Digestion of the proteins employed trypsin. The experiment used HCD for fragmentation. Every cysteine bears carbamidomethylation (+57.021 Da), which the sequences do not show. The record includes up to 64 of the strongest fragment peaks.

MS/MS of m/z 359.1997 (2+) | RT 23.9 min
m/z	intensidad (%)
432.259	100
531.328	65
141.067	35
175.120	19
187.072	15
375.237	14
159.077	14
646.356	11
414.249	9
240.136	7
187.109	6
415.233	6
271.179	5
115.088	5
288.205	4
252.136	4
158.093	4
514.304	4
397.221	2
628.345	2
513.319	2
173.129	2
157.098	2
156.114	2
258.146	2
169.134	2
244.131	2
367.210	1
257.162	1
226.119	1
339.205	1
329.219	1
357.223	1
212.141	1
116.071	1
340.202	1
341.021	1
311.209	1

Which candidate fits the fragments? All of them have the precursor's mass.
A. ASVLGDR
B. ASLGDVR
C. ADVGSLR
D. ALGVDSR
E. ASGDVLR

Chosen: C (ADVGSLR).

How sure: 99%
Peak labels:
175.120: y1
288.205: y2
375.237: y3
432.259: y4
531.328: y5
646.356: y6
187.072: b2
158.093: y1-17
271.179: y2-17
357.223: y3-18
414.249: y4-18
415.233: y4-17
513.319: y5-18
514.304: y5-17
257.162: y5-18^2+
628.345: y6-18
159.077: a2
258.146: a3
157.098: VG internal
226.119: VGS-18 internal
244.131: VGS internal